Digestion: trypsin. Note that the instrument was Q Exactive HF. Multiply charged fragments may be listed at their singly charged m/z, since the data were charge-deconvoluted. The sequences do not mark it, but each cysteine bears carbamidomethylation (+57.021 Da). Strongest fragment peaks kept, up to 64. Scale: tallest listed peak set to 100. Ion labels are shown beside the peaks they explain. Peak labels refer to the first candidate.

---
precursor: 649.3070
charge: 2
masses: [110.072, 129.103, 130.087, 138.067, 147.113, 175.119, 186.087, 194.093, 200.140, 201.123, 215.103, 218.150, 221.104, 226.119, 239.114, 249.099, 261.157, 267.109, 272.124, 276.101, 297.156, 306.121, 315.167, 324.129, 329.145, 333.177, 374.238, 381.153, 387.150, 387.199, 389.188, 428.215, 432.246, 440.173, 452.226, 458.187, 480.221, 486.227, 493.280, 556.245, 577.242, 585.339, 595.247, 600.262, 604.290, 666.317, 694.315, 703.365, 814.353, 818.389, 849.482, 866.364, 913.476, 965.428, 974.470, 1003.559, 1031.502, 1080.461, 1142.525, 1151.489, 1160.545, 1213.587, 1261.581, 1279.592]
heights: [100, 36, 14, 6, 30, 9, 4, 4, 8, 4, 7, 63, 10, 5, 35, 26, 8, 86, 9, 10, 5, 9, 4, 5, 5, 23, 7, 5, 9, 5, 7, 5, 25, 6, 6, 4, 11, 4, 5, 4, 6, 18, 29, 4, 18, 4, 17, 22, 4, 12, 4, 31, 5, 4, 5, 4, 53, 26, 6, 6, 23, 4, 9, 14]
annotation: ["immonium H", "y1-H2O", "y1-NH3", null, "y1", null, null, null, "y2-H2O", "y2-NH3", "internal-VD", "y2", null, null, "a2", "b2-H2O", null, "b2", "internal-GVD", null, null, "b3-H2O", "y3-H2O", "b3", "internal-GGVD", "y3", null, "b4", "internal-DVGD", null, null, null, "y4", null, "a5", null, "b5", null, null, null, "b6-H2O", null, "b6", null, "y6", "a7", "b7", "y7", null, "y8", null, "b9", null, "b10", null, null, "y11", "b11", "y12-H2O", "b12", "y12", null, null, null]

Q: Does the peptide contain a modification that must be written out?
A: None to report.

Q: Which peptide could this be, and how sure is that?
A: {"HEGGVDVGDVDAK": 0.99}

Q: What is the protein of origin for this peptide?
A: ATP citrate synthase (acl2, A0A8S8ZNP2), residues 155 to 167.

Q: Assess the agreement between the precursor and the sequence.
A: From the calculated m/z, 649.3046, an error of +3.7 ppm follows.

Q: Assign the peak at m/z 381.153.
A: What appears at m/z 381.153 is b4, namely the first 4 residues (HEGG), charge 1+.

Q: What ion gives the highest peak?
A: m/z 110.072 is identified as immonium H, representing the immonium ion of histidine.